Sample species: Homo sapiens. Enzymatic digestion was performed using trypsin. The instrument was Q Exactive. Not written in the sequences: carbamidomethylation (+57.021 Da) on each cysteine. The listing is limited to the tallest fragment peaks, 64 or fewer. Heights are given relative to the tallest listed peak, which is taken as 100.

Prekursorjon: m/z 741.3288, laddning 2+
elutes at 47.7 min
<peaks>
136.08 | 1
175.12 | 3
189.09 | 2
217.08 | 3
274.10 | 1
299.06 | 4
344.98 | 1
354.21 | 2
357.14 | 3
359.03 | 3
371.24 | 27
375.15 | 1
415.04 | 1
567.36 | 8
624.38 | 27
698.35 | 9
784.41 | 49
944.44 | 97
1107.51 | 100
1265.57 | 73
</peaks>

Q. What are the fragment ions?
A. 136.08 is immonium Y, 175.12 is y1, 189.09 is a2, 217.08 is b2, 274.10 is b3, 354.21 is y3-NH3, 357.14 is b4-H2O, 371.24 is y3, 375.15 is b4, 567.36 is y5, 624.38 is y6, 784.41 is y7, 944.44 is y8, 1107.51 is y9, 1265.57 is y11

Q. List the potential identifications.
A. SEGTYCCGPVPVR (99%)

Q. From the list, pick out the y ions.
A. y1, y3, y5, y6, y7, y8, y9 and y11.

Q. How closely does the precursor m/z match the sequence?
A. The theoretical value, m/z 741.3292, yields a relative error of -0.6 ppm.

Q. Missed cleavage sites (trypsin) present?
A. There are none.

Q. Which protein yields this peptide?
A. Protein-glutamine gamma-glutamyltransferase 2 (TGM2, P21980), residues 365 to 377.